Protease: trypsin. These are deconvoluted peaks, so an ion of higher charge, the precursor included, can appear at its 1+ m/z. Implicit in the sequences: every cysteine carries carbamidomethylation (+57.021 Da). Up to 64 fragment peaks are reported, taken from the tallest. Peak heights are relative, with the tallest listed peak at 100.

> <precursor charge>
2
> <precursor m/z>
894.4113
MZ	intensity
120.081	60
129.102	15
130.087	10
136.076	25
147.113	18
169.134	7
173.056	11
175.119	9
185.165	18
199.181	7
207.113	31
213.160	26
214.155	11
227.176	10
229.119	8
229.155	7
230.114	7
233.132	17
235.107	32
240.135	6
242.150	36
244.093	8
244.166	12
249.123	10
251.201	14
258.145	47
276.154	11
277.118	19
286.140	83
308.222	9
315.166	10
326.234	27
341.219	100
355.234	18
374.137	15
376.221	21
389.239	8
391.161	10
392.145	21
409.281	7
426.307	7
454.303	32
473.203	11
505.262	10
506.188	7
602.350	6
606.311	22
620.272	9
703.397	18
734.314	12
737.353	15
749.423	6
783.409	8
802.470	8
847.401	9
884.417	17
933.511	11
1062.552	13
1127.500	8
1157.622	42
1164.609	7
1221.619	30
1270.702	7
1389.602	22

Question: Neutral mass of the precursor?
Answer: It is 1786.808 Da, since (m/z − 1.00728) × 2 gives that value.

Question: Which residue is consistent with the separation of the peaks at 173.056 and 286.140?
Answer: Measured gap 113.084 versus residue mass 113.084: a match to leucine or isoleucine (L/I).

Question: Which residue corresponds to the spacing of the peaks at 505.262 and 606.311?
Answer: Measured gap 101.049 versus residue mass 101.048: a match to threonine (T).

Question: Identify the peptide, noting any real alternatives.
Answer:
1. DGLIDFNEFMTETQK (very strong)

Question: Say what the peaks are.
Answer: 286.140 = b3; 120.081 = immonium F; 258.145 = a3; 606.311 = y5; 1389.602 = y11; 376.221 = y3; 147.113 = y1; 884.417 = y7; 737.353 = y6; 129.102 = y1-H2O; 173.056 = b2; 391.161 = internal-FNE; 505.262 = y4; 130.087 = y1-NH3; 1127.500 = y9; 506.188 = internal-DFNE

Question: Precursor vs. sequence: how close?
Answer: Theoretical m/z = 894.4115, thus error = -0.2 ppm.

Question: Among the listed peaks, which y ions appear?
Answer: y1, y3, y4, y5, y6, y7, y9 and y11.